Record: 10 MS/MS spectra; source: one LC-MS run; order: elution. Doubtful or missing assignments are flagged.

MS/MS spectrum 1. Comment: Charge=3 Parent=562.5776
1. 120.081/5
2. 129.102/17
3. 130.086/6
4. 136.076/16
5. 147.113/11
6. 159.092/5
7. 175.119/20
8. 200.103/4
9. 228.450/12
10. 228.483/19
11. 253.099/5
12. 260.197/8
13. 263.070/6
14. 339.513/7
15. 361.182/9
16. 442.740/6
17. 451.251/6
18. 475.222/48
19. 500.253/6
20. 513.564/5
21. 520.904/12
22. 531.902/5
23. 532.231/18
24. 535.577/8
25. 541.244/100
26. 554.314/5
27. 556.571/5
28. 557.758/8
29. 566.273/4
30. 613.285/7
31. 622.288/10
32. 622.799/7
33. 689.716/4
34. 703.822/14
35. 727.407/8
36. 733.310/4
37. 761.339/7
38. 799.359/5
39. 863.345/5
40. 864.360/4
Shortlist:
1. M(ox)DYEDDRLRDGER | good, 90%
Protein match: Matrin-3 (MATR3, P43243)
Organism: Homo sapiens
Annotated peaks:
1. 120.081/5 "?"
2. 129.102/17 "?"
3. 130.086/6 "?"
4. 136.076/16 "Imm-Y"
5. 147.113/11 "?"
6. 159.092/5 "?"
7. 175.119/20 "y1"
8. 200.103/4 "?"
9. 228.450/12 "?"
10. 228.483/19 "?"
11. 253.099/5 "?"
12. 260.197/8 "?"
13. 263.070/6 "b2"
14. 339.513/7 "?"
15. 361.182/9 "y3"
16. 442.740/6 "y7-NH3^2"
17. 451.251/6 "y7^2"
18. 475.222/48 "y11^3"
19. 500.253/6 "y8-NH3^2"
20. 513.564/5 "y12^3"
21. 520.904/12 "?"
22. 531.902/5 "?"
23. 532.231/18 "?"
24. 535.577/8 "?"
25. 541.244/100 "precursor-CH4SO^3"
26. 554.314/5 "?"
27. 556.571/5 "precursor-H2O^3"
28. 557.758/8 "y9-NH3^2"
29. 566.273/4 "y9^2"
30. 613.285/7 "?"
31. 622.288/10 "y10-NH3^2"
32. 622.799/7 "?"
33. 689.716/4 "?"
34. 703.822/14 "y11-NH3^2"
35. 727.407/8 "?"
36. 733.310/4 "?"
37. 761.339/7 "y12-NH3^2"
38. 799.359/5 "?"
39. 863.345/5 "?"
40. 864.360/4 "?"

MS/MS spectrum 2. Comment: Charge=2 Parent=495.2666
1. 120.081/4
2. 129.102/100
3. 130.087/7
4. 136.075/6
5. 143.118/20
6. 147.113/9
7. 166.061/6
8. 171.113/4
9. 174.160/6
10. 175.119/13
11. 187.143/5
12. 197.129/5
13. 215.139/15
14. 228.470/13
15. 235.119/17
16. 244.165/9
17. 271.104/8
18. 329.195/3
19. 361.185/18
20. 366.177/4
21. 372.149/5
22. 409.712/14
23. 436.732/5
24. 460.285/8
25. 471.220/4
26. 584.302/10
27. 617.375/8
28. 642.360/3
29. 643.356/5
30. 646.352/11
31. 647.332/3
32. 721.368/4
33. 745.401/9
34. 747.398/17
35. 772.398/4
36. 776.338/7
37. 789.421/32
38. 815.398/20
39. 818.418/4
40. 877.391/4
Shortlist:
1. EITGETALR | good, 90%
Protein match: Integrator complex subunit 6-like (INTS6L, Q5JSJ4)
Organism: Homo sapiens
Annotated peaks:
1. 120.081/4 "?"
2. 129.102/100 "?"
3. 130.087/7 "?"
4. 136.075/6 "?"
5. 143.118/20 "?"
6. 147.113/9 "?"
7. 166.061/6 "?"
8. 171.113/4 "?"
9. 174.160/6 "?"
10. 175.119/13 "y1"
11. 187.143/5 "?"
12. 197.129/5 "?"
13. 215.139/15 "a2"
14. 228.470/13 "?"
15. 235.119/17 "?"
16. 244.165/9 "?"
17. 271.104/8 "?"
18. 329.195/3 "?"
19. 361.185/18 "?"
20. 366.177/4 "?"
21. 372.149/5 "?"
22. 409.712/14 "?"
23. 436.732/5 "?"
24. 460.285/8 "y4"
25. 471.220/4 "?"
26. 584.302/10 "?"
27. 617.375/8 "?"
28. 642.360/3 "?"
29. 643.356/5 "?"
30. 646.352/11 "y6"
31. 647.332/3 "?"
32. 721.368/4 "?"
33. 745.401/9 "?"
34. 747.398/17 "y7"
35. 772.398/4 "?"
36. 776.338/7 "?"
37. 789.421/32 "?"
38. 815.398/20 "?"
39. 818.418/4 "?"
40. 877.391/4 "?"

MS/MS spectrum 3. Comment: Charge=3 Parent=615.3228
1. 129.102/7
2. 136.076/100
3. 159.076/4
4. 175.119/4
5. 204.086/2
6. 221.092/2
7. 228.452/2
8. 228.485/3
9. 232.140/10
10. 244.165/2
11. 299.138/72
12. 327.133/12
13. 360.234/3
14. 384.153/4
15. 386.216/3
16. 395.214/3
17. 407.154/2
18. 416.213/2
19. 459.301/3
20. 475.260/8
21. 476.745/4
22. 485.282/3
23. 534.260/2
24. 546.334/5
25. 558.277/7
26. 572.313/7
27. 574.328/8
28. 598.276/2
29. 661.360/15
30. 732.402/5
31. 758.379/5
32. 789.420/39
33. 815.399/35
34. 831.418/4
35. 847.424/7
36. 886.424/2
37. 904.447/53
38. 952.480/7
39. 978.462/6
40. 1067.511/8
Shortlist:
1. ISDVHFSVKPSASASSPK | tentative, 60%
2. anything else | tentative, 40%
Annotated peaks:
1. 129.102/7 "y1-H2O"
2. 136.076/100 "?"
3. 159.076/4 "?"
4. 175.119/4 "?"
5. 204.086/2 "?"
6. 221.092/2 "?"
7. 228.452/2 "?"
8. 228.485/3 "?"
9. 232.140/10 "?"
10. 244.165/2 "y2"
11. 299.138/72 "?"
12. 327.133/12 "?"
13. 360.234/3 "?"
14. 384.153/4 "?"
15. 386.216/3 "?"
16. 395.214/3 "?"
17. 407.154/2 "?"
18. 416.213/2 "y9^2"
19. 459.301/3 "?"
20. 475.260/8 "?"
21. 476.745/4 "?"
22. 485.282/3 "?"
23. 534.260/2 "b5-H2O"
24. 546.334/5 "?"
25. 558.277/7 "?"
26. 572.313/7 "?"
27. 574.328/8 "?"
28. 598.276/2 "?"
29. 661.360/15 "?"
30. 732.402/5 "?"
31. 758.379/5 "?"
32. 789.420/39 "?"
33. 815.399/35 "?"
34. 831.418/4 "y9"
35. 847.424/7 "?"
36. 886.424/2 "?"
37. 904.447/53 "?"
38. 952.480/7 "?"
39. 978.462/6 "?"
40. 1067.511/8 "?"

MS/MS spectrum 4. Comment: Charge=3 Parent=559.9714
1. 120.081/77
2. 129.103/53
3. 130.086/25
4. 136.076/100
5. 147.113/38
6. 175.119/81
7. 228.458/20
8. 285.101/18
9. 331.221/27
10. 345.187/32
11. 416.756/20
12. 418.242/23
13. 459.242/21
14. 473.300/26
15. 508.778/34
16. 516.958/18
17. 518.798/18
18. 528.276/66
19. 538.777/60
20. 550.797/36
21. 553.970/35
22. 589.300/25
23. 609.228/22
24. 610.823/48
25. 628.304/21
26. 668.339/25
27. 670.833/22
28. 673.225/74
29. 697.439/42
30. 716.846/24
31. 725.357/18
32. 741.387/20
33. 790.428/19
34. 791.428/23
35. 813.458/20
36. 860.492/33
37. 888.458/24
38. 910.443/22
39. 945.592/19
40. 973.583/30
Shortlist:
1. ERENVLFLTSGTRR | good, 90%
Protein match: Ensconsin (MAP7, Q14244)
Organism: Homo sapiens
Annotated peaks:
1. 120.081/77 "Imm-F"
2. 129.103/53 "?"
3. 130.086/25 "?"
4. 136.076/100 "?"
5. 147.113/38 "?"
6. 175.119/81 "y1"
7. 228.458/20 "?"
8. 285.101/18 "?"
9. 331.221/27 "y2"
10. 345.187/32 "?"
11. 416.756/20 "?"
12. 418.242/23 "?"
13. 459.242/21 "?"
14. 473.300/26 "?"
15. 508.778/34 "?"
16. 516.958/18 "y13^3"
17. 518.798/18 "?"
18. 528.276/66 "?"
19. 538.777/60 "?"
20. 550.797/36 "?"
21. 553.970/35 "precursor-H2O^3"
22. 589.300/25 "?"
23. 609.228/22 "?"
24. 610.823/48 "?"
25. 628.304/21 "b5"
26. 668.339/25 "?"
27. 670.833/22 "?"
28. 673.225/74 "?"
29. 697.439/42 "?"
30. 716.846/24 "?"
31. 725.357/18 "?"
32. 741.387/20 "b6"
33. 790.428/19 "?"
34. 791.428/23 "?"
35. 813.458/20 "?"
36. 860.492/33 "?"
37. 888.458/24 "b7"
38. 910.443/22 "?"
39. 945.592/19 "?"
40. 973.583/30 "?"

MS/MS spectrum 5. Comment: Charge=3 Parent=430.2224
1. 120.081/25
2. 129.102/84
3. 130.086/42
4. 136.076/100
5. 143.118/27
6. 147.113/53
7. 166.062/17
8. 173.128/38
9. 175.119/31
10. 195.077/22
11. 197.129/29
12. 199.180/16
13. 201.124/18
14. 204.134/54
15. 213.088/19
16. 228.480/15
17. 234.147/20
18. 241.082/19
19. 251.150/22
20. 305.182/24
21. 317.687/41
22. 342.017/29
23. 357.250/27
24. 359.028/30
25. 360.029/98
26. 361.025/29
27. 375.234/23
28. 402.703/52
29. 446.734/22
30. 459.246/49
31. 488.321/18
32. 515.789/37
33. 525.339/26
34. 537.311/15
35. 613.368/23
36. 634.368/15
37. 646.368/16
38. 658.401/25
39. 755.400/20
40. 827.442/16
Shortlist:
1. EELIRWEEGK | firm, 99%
Protein match: Centrosomal protein of 290 kDa (CEP290, O15078)
Organism: Homo sapiens
Annotated peaks:
1. 120.081/25 "?"
2. 129.102/84 "y1-H2O"
3. 130.086/42 "y1-NH3"
4. 136.076/100 "?"
5. 143.118/27 "?"
6. 147.113/53 "y1"
7. 166.062/17 "?"
8. 173.128/38 "?"
9. 175.119/31 "?"
10. 195.077/22 "?"
11. 197.129/29 "?"
12. 199.180/16 "?"
13. 201.124/18 "?"
14. 204.134/54 "y2"
15. 213.088/19 "?"
16. 228.480/15 "?"
17. 234.147/20 "?"
18. 241.082/19 "b2-H2O"
19. 251.150/22 "?"
20. 305.182/24 "?"
21. 317.687/41 "?"
22. 342.017/29 "?"
23. 357.250/27 "?"
24. 359.028/30 "?"
25. 360.029/98 "?"
26. 361.025/29 "?"
27. 375.234/23 "?"
28. 402.703/52 "y6^2"
29. 446.734/22 "?"
30. 459.246/49 "y7^2"
31. 488.321/18 "?"
32. 515.789/37 "y8^2"
33. 525.339/26 "?"
34. 537.311/15 "?"
35. 613.368/23 "?"
36. 634.368/15 "?"
37. 646.368/16 "?"
38. 658.401/25 "?"
39. 755.400/20 "?"
40. 827.442/16 "b6"

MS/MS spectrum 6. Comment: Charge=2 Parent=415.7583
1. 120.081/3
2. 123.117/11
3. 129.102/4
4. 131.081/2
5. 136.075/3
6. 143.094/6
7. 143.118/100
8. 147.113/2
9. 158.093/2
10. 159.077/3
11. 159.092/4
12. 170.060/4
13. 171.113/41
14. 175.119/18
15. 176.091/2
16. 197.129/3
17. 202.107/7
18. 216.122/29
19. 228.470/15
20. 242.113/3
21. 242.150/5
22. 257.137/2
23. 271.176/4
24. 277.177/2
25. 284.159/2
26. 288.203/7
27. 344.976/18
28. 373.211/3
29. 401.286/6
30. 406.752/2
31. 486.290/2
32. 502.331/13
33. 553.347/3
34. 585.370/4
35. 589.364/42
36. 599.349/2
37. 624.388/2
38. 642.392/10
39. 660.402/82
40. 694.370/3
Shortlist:
1. GLASTLLR | firm, 99%
Protein match: Mitochondrial basic amino acids transporter (SLC25A29, Q8N8R3)
Organism: Homo sapiens
Annotated peaks:
1. 120.081/3 "?"
2. 123.117/11 "?"
3. 129.102/4 "?"
4. 131.081/2 "int(AS-CO)"
5. 136.075/3 "?"
6. 143.094/6 "?"
7. 143.118/100 "a2"
8. 147.113/2 "?"
9. 158.093/2 "y1-NH3"
10. 159.077/3 "int(AS)"
11. 159.092/4 "?"
12. 170.060/4 "?"
13. 171.113/41 "b2"
14. 175.119/18 "y1"
15. 176.091/2 "?"
16. 197.129/3 "?"
17. 202.107/7 "?"
18. 216.122/29 "?"
19. 228.470/15 "?"
20. 242.113/3 "?"
21. 242.150/5 "b3"
22. 257.137/2 "?"
23. 271.176/4 "y2-NH3"
24. 277.177/2 "?"
25. 284.159/2 "?"
26. 288.203/7 "y2"
27. 344.976/18 "?"
28. 373.211/3 "int(LAST)"
29. 401.286/6 "y3"
30. 406.752/2 "precursor-H2O^2"
31. 486.290/2 "?"
32. 502.331/13 "y4"
33. 553.347/3 "?"
34. 585.370/4 "?"
35. 589.364/42 "y5"
36. 599.349/2 "?"
37. 624.388/2 "?"
38. 642.392/10 "y6-H2O"
39. 660.402/82 "y6"
40. 694.370/3 "?"

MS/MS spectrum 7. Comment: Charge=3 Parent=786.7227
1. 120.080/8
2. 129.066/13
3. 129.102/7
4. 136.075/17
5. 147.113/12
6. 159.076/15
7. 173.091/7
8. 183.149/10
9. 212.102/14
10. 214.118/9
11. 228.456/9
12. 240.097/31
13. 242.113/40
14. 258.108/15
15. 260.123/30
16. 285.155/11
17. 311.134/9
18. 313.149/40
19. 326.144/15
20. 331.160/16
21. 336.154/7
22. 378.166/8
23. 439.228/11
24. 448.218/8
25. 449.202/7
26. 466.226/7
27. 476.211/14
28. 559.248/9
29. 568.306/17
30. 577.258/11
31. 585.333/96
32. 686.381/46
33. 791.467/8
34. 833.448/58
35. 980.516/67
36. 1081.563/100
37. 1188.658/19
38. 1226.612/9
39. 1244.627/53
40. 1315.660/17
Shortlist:
1. EQAPLEM(ox)SMHPAASAPLSVFTK | speculative, 30%
2. EQAPLEMSM(ox)HPAASAPLSVFTK | speculative, 30%
3. anything else | tentative, 40%
The fragments leave the site open.
Annotated peaks (top candidate):
1. 120.080/8 "Imm-F"
2. 129.066/13 "?"
3. 129.102/7 "y1-H2O"
4. 136.075/17 "?"
5. 147.113/12 "y1"
6. 159.076/15 "?"
7. 173.091/7 "?"
8. 183.149/10 "?"
9. 212.102/14 "?"
10. 214.118/9 "?"
11. 228.456/9 "?"
12. 240.097/31 "b2-H2O"
13. 242.113/40 "?"
14. 258.108/15 "b2"
15. 260.123/30 "?"
16. 285.155/11 "?"
17. 311.134/9 "b3-H2O"
18. 313.149/40 "?"
19. 326.144/15 "?"
20. 331.160/16 "?"
21. 336.154/7 "?"
22. 378.166/8 "?"
23. 439.228/11 "?"
24. 448.218/8 "?"
25. 449.202/7 "?"
26. 466.226/7 "?"
27. 476.211/14 "?"
28. 559.248/9 "?"
29. 568.306/17 "?"
30. 577.258/11 "?"
31. 585.333/96 "?"
32. 686.381/46 "?"
33. 791.467/8 "y7"
34. 833.448/58 "?"
35. 980.516/67 "?"
36. 1081.563/100 "?"
37. 1188.658/19 "y12"
38. 1226.612/9 "?"
39. 1244.627/53 "?"
40. 1315.660/17 "?"

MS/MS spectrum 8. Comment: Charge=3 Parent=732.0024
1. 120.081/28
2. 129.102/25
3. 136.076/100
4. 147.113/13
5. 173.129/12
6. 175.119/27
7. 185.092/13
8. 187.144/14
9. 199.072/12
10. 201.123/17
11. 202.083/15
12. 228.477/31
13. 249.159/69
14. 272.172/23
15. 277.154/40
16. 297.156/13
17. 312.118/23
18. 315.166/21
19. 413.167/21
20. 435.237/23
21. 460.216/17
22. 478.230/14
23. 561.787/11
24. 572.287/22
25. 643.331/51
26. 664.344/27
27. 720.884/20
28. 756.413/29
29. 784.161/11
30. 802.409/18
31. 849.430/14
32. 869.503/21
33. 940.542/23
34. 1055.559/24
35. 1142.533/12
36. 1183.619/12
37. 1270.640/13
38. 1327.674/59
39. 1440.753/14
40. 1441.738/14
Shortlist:
1. (ac)-ADTTPNGPQGAGAVQFMM(ox)TNK | speculative, 30%
2. (ac)-ADTTPNGPQGAGAVQFM(ox)MTNK | speculative, 30%
3. anything else | tentative, 40%
The fragments leave the site open.
Annotated peaks (top candidate):
1. 120.081/28 "Imm-F"
2. 129.102/25 "y1-H2O"
3. 136.076/100 "?"
4. 147.113/13 "y1"
5. 173.129/12 "?"
6. 175.119/27 "?"
7. 185.092/13 "?"
8. 187.144/14 "?"
9. 199.072/12 "?"
10. 201.123/17 "?"
11. 202.083/15 "?"
12. 228.477/31 "?"
13. 249.159/69 "?"
14. 272.172/23 "?"
15. 277.154/40 "?"
16. 297.156/13 "?"
17. 312.118/23 "b3-H2O"
18. 315.166/21 "?"
19. 413.167/21 "b4-H2O"
20. 435.237/23 "?"
21. 460.216/17 "?"
22. 478.230/14 "?"
23. 561.787/11 "?"
24. 572.287/22 "?"
25. 643.331/51 "?"
26. 664.344/27 "?"
27. 720.884/20 "?"
28. 756.413/29 "?"
29. 784.161/11 "?"
30. 802.409/18 "?"
31. 849.430/14 "?"
32. 869.503/21 "?"
33. 940.542/23 "?"
34. 1055.559/24 "?"
35. 1142.533/12 "y10"
36. 1183.619/12 "?"
37. 1270.640/13 "?"
38. 1327.674/59 "?"
39. 1440.753/14 "?"
40. 1441.738/14 "?"
Probably mixed in: IYNSIYIGSQDALIAHYPR [z=3] - 175.119 y1, 272.172 y2, 277.154 b2, 435.237 y3, 478.230 b4, 643.331 y5, 756.413 y6, 869.503 y7, 940.542 y8, 1055.559 y9, 1183.619 y10, 1327.674 y12, 1440.753 y13

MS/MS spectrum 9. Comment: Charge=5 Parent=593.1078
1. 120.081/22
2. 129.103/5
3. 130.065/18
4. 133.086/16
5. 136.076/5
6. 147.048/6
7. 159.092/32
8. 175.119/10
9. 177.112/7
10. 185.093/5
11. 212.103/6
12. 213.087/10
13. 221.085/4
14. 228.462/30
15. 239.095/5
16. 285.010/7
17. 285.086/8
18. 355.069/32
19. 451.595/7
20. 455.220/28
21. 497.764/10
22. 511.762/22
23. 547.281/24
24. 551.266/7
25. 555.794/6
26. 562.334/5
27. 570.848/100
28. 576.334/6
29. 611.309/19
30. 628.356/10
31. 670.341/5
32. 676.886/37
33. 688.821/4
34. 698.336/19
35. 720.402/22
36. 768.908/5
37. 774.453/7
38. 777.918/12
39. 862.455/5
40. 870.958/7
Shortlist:
1. QREHFPNLAQWDSPDPLRPLEFLR | firm, 99%
Protein match: FLYWCH-type zinc finger-containing protein 1 (FLYWCH1, Q4VC44)
Organism: Homo sapiens
Annotated peaks:
1. 120.081/22 "Imm-F"
2. 129.103/5 "?"
3. 130.065/18 "?"
4. 133.086/16 "?"
5. 136.076/5 "?"
6. 147.048/6 "?"
7. 159.092/32 "Imm-W"
8. 175.119/10 "y1"
9. 177.112/7 "?"
10. 185.093/5 "int(SP)"
11. 212.103/6 "int(PN)"
12. 213.087/10 "int(PD)"
13. 221.085/4 "?"
14. 228.462/30 "?"
15. 239.095/5 "?"
16. 285.010/7 "?"
17. 285.086/8 "?"
18. 355.069/32 "?"
19. 451.595/7 "y11^3"
20. 455.220/28 "b7^2"
21. 497.764/10 "?"
22. 511.762/22 "b8^2"
23. 547.281/24 "b9^2"
24. 551.266/7 "b4"
25. 555.794/6 "?"
26. 562.334/5 "y9-NH3^2"
27. 570.848/100 "y9^2"
28. 576.334/6 "?"
29. 611.309/19 "b10^2"
30. 628.356/10 "y10^2"
31. 670.341/5 "a5"
32. 676.886/37 "y11^2"
33. 688.821/4 "?"
34. 698.336/19 "b5"
35. 720.402/22 "y12^2"
36. 768.908/5 "y13-H2O^2"
37. 774.453/7 "y6"
38. 777.918/12 "y13^2"
39. 862.455/5 "?"
40. 870.958/7 "y14^2"

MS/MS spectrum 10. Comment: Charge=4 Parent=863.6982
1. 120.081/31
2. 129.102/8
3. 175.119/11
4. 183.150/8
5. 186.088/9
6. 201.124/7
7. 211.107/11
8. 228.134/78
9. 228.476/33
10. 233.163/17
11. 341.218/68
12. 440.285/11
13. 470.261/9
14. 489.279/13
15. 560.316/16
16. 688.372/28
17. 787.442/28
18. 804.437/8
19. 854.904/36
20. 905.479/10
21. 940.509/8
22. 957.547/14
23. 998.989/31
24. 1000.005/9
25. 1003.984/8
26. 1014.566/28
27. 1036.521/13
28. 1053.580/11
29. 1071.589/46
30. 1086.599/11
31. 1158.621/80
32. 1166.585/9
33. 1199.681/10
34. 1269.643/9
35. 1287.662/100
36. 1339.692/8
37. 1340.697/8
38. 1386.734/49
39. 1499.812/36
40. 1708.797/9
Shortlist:
1. LFGALLERGELFVGQLPSEEMVMTGSQGATRK | good, 90%
Protein match: Nucleolar complex protein 4 homolog (NOC4L, Q9BVI4)
Organism: Homo sapiens
Annotated peaks:
1. 120.081/31 "Imm-F"
2. 129.102/8 "y1-H2O"
3. 175.119/11 "?"
4. 183.150/8 "?"
5. 186.088/9 "?"
6. 201.124/7 "?"
7. 211.107/11 "?"
8. 228.134/78 "?"
9. 228.476/33 "?"
10. 233.163/17 "a2"
11. 341.218/68 "?"
12. 440.285/11 "?"
13. 470.261/9 "?"
14. 489.279/13 "?"
15. 560.316/16 "?"
16. 688.372/28 "?"
17. 787.442/28 "?"
18. 804.437/8 "y8"
19. 854.904/36 "y16^2"
20. 905.479/10 "y9"
21. 940.509/8 "?"
22. 957.547/14 "b9"
23. 998.989/31 "?"
24. 1000.005/9 "?"
25. 1003.984/8 "y19^2"
26. 1014.566/28 "?"
27. 1036.521/13 "y10"
28. 1053.580/11 "?"
29. 1071.589/46 "?"
30. 1086.599/11 "b10"
31. 1158.621/80 "?"
32. 1166.585/9 "?"
33. 1199.681/10 "b11"
34. 1269.643/9 "?"
35. 1287.662/100 "?"
36. 1339.692/8 "?"
37. 1340.697/8 "?"
38. 1386.734/49 "?"
39. 1499.812/36 "?"
40. 1708.797/9 "y16"

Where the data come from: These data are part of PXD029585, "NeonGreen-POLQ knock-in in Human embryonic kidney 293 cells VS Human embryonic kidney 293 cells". Material from Homo sapiens was analysed. Experimental condition: strain: HEK-293T; material: nuclear extract; extract: mNeonGreen-Trap immunoprecipitation. The digestion used trypsin. Instrument: Orbitrap Exploris 480; fragmentation: HCD.